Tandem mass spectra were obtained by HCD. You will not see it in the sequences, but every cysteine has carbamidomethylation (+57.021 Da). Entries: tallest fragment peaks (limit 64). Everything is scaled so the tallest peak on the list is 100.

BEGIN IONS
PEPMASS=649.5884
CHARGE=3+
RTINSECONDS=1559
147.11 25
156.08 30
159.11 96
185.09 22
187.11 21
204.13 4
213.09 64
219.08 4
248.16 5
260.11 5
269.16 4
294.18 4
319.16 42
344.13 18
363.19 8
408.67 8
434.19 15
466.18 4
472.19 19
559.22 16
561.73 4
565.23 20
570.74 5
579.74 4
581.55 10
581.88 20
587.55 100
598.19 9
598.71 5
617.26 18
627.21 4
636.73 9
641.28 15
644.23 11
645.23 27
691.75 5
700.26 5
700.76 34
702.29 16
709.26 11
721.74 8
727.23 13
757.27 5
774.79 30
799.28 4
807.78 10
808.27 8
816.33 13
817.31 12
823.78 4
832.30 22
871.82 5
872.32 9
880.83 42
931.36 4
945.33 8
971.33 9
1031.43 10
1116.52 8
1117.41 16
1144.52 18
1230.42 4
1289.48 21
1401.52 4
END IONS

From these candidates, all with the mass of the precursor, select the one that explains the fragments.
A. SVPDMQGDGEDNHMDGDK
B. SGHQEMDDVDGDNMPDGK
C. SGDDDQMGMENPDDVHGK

Pick A, SVPDMQGDGEDNHMDGDK.

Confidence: almost certain, 99%
Marked peaks:
- 147.11: y1
- 319.16: y3
- 434.19: y4
- 565.23: y5
- 702.29: y6
- 816.33: y7
- 408.67: y7²⁺
- 931.36: y8
- 466.18: y8²⁺
- 1117.41: y10
- 559.22: y10²⁺
- 1289.48: y12
- 645.23: y12²⁺
- 709.26: y13²⁺
- 774.79: y14²⁺
- 832.30: y15²⁺
- 880.83: y16²⁺
- 587.55: y16³⁺
- 187.11: b2
- 636.73: y12-NH3²⁺
- 700.26: y13-H2O²⁺
- 700.76: y13-NH3²⁺
- 823.78: y15-NH3²⁺
- 871.82: y16-H2O²⁺
- 872.32: y16-NH3²⁺
- 159.11: a2
- 185.09: PD-CO internal
- 213.09: PD internal
- 260.11: MQ internal
- 344.13: PDM internal
- 644.23: PDMQGD internal